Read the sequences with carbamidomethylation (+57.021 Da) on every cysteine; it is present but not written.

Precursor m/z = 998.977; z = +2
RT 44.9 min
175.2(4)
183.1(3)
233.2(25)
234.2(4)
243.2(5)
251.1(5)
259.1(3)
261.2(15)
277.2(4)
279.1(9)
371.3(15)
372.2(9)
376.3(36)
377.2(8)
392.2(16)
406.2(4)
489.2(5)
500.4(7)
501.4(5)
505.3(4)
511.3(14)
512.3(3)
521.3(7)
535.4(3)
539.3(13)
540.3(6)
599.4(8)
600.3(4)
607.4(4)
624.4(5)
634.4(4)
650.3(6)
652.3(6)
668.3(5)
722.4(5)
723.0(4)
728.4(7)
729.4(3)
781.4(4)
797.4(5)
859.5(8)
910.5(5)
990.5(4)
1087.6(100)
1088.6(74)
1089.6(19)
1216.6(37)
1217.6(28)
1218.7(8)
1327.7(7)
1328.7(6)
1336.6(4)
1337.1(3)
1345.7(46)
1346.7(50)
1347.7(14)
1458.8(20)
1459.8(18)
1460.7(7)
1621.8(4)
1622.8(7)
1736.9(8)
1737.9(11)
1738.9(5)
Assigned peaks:
1087.6,y9
1088.6,y9 isotope
1345.7,y11
1216.6,y10
376.3,b3
1217.6,y10 isotope
233.2,a2
1458.8,y12
1459.8,y12 isotope
371.3,y3
261.2,b2
511.3,a4
539.3,b4
1736.9,y14
599.4,y5
377.2,b3 isotope
859.5,y7
500.4,y4
728.4,y6
521.3,b4-H2O
1327.7,y11-H2O
652.3,b5
540.3,b4 isotope
624.4,a5
910.5,b7
243.2,b2-H2O
1621.8,y13
781.4,b6
600.3,y5 isotope
175.2,y1
634.4,b5-H2O
729.4,y6 isotope
535.4,y9-H2O 2+
Likeliest peptide: FIDYLEEPMMEVEPVR
Assignment confidence: 0.99
Lower-ranked matches: none in contention
Modifications: none
Calculated monoisotopic mass: 1995.9322 Da
Explained intensity: 70%
Backbone bonds with an ion: 12 of 15
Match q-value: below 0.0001
Source protein: Copper amine oxidase-like protein (Nmar_0471, A9A181)
Position in protein: 726-741
Neutral mass: 1995.939 Da

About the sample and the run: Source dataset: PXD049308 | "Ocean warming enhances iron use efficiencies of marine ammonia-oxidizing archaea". This sample is of Nitrosopumilus maritimus SCM1 origin. Conditions of this sample: strain: SCM1; material: whole cells; medium: trace metal clean medium with 1 mM ammonia. Protein digestion was performed with trypsin. These spectra were measured on Orbitrap Fusion. Fragment tolerance: 0.5 m/z.